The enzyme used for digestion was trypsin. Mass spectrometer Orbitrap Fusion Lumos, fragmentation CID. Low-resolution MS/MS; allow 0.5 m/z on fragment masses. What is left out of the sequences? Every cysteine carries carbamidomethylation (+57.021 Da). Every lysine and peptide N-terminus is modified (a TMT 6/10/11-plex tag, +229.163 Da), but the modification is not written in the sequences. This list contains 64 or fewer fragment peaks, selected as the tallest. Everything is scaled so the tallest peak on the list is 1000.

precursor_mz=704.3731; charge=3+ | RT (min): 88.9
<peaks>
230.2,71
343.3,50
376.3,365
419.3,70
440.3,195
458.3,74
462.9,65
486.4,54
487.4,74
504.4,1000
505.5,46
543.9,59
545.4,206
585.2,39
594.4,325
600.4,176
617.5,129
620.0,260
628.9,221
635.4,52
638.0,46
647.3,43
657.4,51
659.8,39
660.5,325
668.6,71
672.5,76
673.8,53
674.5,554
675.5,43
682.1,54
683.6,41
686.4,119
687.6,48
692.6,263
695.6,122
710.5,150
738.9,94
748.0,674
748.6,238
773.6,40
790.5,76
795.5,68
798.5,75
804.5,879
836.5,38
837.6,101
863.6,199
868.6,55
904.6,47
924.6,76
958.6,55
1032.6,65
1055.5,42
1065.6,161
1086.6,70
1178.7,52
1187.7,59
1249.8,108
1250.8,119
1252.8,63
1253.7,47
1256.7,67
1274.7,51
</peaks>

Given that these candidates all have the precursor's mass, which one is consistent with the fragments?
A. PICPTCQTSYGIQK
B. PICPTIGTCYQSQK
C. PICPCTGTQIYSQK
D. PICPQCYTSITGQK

(A)

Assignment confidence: high
Annotation: {"504.4": "y2", "804.5": "b12^2", "748.0": "b11^2", "674.5": "y4", "376.3": "y1", "594.4": "b8^2", "628.9": "b9-H2O^2", "440.3": "b2", "600.4": "b3", "710.5": "b10-H2O^2", "617.5": "y3", "837.6": "y5", "738.9": "b11-H2O^2", "924.6": "y6", "798.5": "b5", "487.4": "y2-NH3", "419.3": "y5^2", "1086.6": "b7", "795.5": "b12-H2O^2", "1256.7": "b9-H2O", "462.9": "y6^2", "1187.7": "b8", "543.9": "b7^2", "868.6": "b13^2", "958.6": "b6", "486.4": "y2-H2O", "1274.7": "b9", "638.0": "b9^2", "505.5": "y2 isotope", "675.5": "y4 isotope", "836.5": "y12^2"}